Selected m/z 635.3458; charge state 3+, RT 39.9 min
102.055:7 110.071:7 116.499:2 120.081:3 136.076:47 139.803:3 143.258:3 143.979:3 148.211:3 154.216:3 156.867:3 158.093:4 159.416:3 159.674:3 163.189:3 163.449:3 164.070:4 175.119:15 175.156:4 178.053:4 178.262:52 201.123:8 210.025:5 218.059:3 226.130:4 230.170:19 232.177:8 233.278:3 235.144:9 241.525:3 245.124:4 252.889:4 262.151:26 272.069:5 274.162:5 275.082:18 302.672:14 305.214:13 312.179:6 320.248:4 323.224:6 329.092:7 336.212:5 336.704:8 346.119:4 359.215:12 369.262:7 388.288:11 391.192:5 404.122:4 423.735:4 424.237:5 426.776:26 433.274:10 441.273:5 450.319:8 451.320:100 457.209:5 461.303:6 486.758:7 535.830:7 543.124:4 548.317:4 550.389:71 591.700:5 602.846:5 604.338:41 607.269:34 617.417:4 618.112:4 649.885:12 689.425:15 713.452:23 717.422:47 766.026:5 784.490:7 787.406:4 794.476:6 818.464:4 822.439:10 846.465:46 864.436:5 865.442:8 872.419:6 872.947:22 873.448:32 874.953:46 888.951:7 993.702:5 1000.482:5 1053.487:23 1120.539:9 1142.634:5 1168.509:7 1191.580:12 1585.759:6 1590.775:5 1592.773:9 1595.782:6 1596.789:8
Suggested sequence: [TMTpro]-QNGIEC[Carbamidomethyl]GGAYVK[TMTpro] [0.99]
Elemental formula: C70[13C]14H136N18[15N]4O25S
Theoretical neutral mass: 1903.0119 Da
Intensity explained: 41%
Bond coverage: 8 of 11
Peptide ends: one end was not made by the enzyme
Residues whose order the peaks leave open: N2-G3, C6-G8
Identified fragments:
m/z 451.32: y1 +K[TMTpro]
m/z 550.39: y2 +V
m/z 713.45: y3 +Y
m/z 784.49: y4 +A
m/z 433.27: b1 +[TMTpro]-Q
m/z 604.34: b3 +NG
m/z 717.42: b4 +I
m/z 846.47: b5 +E
m/z 1120.54: b8 +C[Carbamidomethyl]GG
m/z 1191.58: b9 +A
m/z 689.43: a4
m/z 818.46: a5
m/z 275.08: int. C[Carbamidomethyl]GG
m/z 346.12: int. C[Carbamidomethyl]GGA
m/z 404.12: int. EC[Carbamidomethyl]GG
m/z 102.06: immonium E
m/z 136.08: immonium Y
m/z 305.21: intact tag

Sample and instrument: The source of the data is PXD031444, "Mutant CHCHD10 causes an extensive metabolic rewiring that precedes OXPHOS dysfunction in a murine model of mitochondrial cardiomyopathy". Organism(s): Mus musculus. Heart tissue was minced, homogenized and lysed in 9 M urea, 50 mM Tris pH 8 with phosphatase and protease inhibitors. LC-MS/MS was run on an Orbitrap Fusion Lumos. Sample details: material: heart. enzyme=trypsin. Fragmentation by HCD; spectra measured on Orbitrap Fusion Lumos.